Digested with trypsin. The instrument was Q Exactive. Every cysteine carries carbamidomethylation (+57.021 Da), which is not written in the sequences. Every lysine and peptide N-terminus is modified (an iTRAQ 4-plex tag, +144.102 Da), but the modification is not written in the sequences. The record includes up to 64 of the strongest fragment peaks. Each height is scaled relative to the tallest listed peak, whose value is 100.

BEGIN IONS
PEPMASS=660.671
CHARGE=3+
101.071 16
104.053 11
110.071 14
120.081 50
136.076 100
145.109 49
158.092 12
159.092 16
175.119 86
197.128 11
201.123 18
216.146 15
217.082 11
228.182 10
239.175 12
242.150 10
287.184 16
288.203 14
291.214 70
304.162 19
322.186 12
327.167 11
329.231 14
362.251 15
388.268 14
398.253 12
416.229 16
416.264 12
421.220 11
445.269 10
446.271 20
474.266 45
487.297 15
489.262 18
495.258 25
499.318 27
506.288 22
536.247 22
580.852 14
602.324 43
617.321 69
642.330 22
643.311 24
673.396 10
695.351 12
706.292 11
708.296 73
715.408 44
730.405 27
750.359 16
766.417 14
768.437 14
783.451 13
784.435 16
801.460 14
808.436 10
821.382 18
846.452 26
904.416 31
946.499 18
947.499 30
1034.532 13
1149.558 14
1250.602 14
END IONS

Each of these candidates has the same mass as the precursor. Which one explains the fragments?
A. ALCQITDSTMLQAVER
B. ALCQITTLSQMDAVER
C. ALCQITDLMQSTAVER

A (ALCQITDSTMLQAVER).

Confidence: 99%
Ions assigned: 175.12 (y1), 617.32 (b4), 145.11 (whole tag), 474.27 (y4), 715.41 (y6), 602.32 (y5), 947.50 (y8), 730.41 (b5), 846.45 (y7), 304.16 (y2), 489.26 (b3), 101.07 (immonium Q), 216.15 (b1), 1149.56 (y10), 1250.60 (y11), 329.23 (b2), 1034.53 (y9), 158.09 (y1-NH3), 104.05 (immonium M)